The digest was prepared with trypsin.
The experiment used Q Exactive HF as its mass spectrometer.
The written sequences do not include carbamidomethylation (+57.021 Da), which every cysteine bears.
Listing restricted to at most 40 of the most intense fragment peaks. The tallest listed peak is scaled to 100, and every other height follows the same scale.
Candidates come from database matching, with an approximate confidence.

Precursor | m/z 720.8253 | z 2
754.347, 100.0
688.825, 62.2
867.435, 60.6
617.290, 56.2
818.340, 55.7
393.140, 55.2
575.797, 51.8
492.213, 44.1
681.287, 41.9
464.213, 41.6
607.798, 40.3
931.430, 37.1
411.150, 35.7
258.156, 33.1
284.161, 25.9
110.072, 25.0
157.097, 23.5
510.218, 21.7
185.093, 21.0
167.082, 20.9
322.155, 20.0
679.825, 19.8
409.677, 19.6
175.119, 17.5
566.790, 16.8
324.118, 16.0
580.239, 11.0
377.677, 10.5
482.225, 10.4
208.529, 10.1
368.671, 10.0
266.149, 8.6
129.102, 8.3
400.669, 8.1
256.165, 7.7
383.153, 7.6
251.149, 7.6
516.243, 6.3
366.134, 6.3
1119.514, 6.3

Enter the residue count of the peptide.
Peptide length = 12 residues.

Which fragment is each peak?
175.119: y(1), 322.155: y(2), 580.239: y(4), 681.287: y(5), 818.340: y(6), 409.677: y(6)^2, 931.430: y(7), 607.798: y(10)^2, 324.118: b(3), 411.150: b(4), 510.218: b(5), 258.156: y(2)-64, 516.243: y(4)-64, 617.290: y(5)-64, 754.347: y(6)-64, 377.677: y(6)-64^2, 400.669: y(6)-18^2, 867.435: y(7)-64, 575.797: y(10)-64^2, 393.140: b(4)-18, 492.213: b(5)-18, 383.153: a(4), 482.225: a(5), 688.825: precursor-64^2, 157.097: internal PS-28, 167.082: internal PS-18, 185.093: internal PS, 251.149: internal LH, 266.149: internal PSV-18, 284.161: internal PSV, 110.072: immonium H

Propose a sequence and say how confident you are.
1. [-17.0265]-QDPSVLHTEEM[+15.9949]R (prob. 99%)